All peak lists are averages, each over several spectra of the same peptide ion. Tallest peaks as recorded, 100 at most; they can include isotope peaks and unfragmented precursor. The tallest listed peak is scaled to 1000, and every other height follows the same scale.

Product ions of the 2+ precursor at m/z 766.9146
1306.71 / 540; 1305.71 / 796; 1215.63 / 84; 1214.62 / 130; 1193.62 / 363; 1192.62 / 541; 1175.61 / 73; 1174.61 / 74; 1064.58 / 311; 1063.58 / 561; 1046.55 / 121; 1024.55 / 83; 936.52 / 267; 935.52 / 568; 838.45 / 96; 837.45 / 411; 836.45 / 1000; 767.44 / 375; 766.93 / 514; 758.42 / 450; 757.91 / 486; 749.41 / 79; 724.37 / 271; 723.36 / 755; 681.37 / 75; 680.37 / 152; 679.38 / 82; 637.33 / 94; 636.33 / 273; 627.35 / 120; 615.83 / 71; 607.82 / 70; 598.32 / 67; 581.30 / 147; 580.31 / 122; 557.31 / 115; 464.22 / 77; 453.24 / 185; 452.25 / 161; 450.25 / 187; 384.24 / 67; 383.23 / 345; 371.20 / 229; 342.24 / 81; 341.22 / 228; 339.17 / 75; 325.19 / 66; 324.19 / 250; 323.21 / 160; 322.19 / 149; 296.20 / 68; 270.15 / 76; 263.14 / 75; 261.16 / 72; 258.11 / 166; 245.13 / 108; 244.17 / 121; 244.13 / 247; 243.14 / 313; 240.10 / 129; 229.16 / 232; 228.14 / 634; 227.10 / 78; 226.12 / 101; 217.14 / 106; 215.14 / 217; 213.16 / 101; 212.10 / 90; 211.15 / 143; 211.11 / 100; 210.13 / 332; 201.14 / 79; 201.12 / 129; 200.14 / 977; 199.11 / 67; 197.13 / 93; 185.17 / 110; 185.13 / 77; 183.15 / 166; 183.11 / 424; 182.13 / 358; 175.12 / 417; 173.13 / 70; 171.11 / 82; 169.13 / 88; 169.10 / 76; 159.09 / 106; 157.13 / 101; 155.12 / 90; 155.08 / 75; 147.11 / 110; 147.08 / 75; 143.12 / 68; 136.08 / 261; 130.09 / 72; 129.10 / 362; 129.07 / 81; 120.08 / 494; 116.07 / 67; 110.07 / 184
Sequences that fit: {"QVLEQVLSWQFR": "firm"}
Molecular formula: C71H109N19O19
Monoisotopic mass: 1531.8147 Da
Matched intensity: 70%
Protein match: Ubiquinone biosynthesis accessory factor UbiT (ubiT, P64599)
Position in protein: 31-42
Residues the ladder does not order: Q1-V2
Matched peaks: 175.12 y1, 322.19 y2, 450.25 y3, 636.33 y4, 723.36 y5, 836.45 y6, 935.52 y7, 1063.58 y8, 1192.62 y9, 1305.71 y10, 228.14 b2, 341.22 b3, 598.32 b5, 1046.55 y8-NH3, 1174.61 y9-H2O, 210.13 b2-H2O, 211.11 b2-NH3, 323.21 b3-H2O, 324.19 b3-NH3, 452.25 b4-H2O, 453.24 b4-NH3, 580.31 b5-H2O, 581.30 b5-NH3, 679.38 b6-H2O, 680.37 b6-NH3, 200.14 a2, 757.91 precursor-H2O 2+, 173.13 LS-CO internal, 183.11 LS-H2O internal, 185.17 VL-CO internal, 201.12 LS internal, 213.16 VL internal, 215.14 LE-CO internal, 240.10 EQ-H2O internal, 243.14 LE internal, 258.11 EQ internal, 371.20 LEQ internal, 120.08 immonium F, 159.09 immonium W, 201.14 a2 13C, 325.19 b3-NH3 13C, 637.33 y4 13C, 681.37 b6-NH3 13C, 724.37 y5 13C, 758.42 precursor-H2O 2+ 13C, 837.45 y6 13C, 838.45 y6 13C2, 936.52 y7 13C, 1064.58 y8 13C, 1175.61 y9-H2O 13C, 1193.62 y9 13C, 1306.71 y10 13C

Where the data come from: Origin (species): Escherichia coli. Which fragmentation method? HCD.